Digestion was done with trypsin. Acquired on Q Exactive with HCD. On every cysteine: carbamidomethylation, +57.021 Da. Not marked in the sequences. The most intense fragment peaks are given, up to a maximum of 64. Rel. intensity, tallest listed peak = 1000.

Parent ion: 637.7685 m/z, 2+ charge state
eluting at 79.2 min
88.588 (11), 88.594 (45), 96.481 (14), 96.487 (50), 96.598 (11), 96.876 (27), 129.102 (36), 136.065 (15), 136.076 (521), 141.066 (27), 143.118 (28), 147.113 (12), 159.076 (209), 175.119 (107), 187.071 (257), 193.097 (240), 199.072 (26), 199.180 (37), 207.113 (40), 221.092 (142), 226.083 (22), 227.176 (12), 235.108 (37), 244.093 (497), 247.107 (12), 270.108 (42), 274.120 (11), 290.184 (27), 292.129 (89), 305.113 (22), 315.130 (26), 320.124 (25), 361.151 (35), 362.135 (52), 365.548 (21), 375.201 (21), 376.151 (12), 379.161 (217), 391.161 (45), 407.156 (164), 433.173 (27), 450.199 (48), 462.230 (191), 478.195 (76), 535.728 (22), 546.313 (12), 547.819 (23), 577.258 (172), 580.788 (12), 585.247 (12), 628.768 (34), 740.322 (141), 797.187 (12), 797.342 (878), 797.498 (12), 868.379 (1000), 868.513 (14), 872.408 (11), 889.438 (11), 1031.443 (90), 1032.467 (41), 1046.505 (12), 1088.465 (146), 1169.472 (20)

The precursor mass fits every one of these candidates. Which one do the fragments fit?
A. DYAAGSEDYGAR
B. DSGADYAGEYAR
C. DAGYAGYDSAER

Result: C, DAGYAGYDSAER.

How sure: 99%
What each peak is: 175.119 = y1 +R, 375.201 = y3 +AE, 462.230 = y4 +S, 577.258 = y5 +D, 740.322 = y6 +Y, 797.342 = y7 +G, 868.379 = y8 +A, 1031.443 = y9 +Y, 1088.465 = y10 +G, 187.071 = b2 +DA, 244.093 = b3 +G, 407.156 = b4 +Y, 478.195 = b5 +A, 535.728 = y10-H2O++, 226.083 = b3-H2O, 159.076 = a2, 379.161 = a4, 450.199 = a5, 628.768 = parent-H2O++, 193.097 = internal GY-CO, 207.113 = internal YA-CO, 221.092 = internal GY, 235.108 = internal YA, 292.129 = internal AGY, 136.076 = imm Y